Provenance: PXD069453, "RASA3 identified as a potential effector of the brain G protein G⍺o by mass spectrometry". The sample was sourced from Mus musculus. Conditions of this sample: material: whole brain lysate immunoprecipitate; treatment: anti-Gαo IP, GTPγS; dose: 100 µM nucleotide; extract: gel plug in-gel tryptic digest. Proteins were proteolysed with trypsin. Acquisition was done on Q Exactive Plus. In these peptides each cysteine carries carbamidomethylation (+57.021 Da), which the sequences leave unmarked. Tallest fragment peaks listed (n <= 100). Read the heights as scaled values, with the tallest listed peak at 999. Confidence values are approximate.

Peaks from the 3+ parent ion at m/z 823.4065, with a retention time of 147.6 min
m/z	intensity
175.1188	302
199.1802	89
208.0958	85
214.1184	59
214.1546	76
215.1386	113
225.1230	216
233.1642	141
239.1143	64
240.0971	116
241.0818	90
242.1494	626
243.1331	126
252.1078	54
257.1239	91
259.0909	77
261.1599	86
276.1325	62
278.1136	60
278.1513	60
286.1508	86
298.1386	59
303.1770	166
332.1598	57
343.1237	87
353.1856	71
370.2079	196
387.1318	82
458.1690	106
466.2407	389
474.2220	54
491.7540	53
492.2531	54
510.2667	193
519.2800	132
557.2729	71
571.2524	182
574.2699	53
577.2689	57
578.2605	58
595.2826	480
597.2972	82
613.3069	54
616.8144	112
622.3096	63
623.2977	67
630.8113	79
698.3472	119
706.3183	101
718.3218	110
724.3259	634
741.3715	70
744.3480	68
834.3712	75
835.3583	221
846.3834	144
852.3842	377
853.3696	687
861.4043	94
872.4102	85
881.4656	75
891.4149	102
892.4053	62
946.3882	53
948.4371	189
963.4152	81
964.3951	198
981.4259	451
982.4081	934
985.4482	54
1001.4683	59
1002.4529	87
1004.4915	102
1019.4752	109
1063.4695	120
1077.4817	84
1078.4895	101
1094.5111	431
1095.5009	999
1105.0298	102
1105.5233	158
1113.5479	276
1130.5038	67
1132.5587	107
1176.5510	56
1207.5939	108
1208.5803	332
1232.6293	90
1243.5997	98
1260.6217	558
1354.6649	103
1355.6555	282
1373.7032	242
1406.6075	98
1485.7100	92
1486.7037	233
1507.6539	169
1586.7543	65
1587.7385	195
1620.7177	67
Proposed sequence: LQQLFNHTMFILEQEEYQR picked at isotope +1 (confidence 90%)
PTMs: none
Calculated mass: 2466.2002 Da
Backbone bonds with an ion: 14 of 18
Precursor neutral mass: 2467.198 Da (M+1 peak)
Order not shown by the fragments: L1-Q2, L4-H7
Labelled peaks: 175.1188 -> y1, 214.1546 -> a2, 215.1386 -> int(LE-CO), 225.1230 -> b2-NH3, 233.1642 -> int(LF-CO), 239.1143 -> int(HT), 241.0818 -> int(EE-H2O), 242.1494 -> b2, 243.1331 -> int(LE), 252.1078 -> int(NH), 257.1239 -> int(QQ), 259.0909 -> int(EE), 261.1599 -> int(LF), 286.1508 -> y2-NH3, 303.1770 -> y2, 353.1856 -> b3-NH3, 370.2079 -> b3, 466.2407 -> y3, 491.7540 -> b8++, 492.2531 -> b8++ iso1, 557.2729 -> b9++, 577.2689 -> y4-H2O, 578.2605 -> y4-NH3, 595.2826 -> y4, 630.8113 -> b10++, 706.3183 -> y5-H2O, 724.3259 -> y5, 834.3712 -> y6-H2O, 835.3583 -> y6-NH3, 852.3842 -> y6, 881.4656 -> b7, 963.4152 -> y7-H2O, 964.3951 -> y7-NH3, 981.4259 -> y7, 1077.4817 -> y8-NH3, 1078.4895 -> y8-NH3 iso1, 1094.5111 -> y8, 1105.0298 -> y17-NH3++, 1105.5233 -> y17-NH3++ iso1, 1113.5479 -> b9, 1207.5939 -> y9, 1232.6293 -> a10, 1243.5997 -> b10-NH3, 1260.6217 -> b10, 1354.6649 -> y10, 1373.7032 -> b11, 1485.7100 -> y11, 1486.7037 -> y11 iso1, 1586.7543 -> y12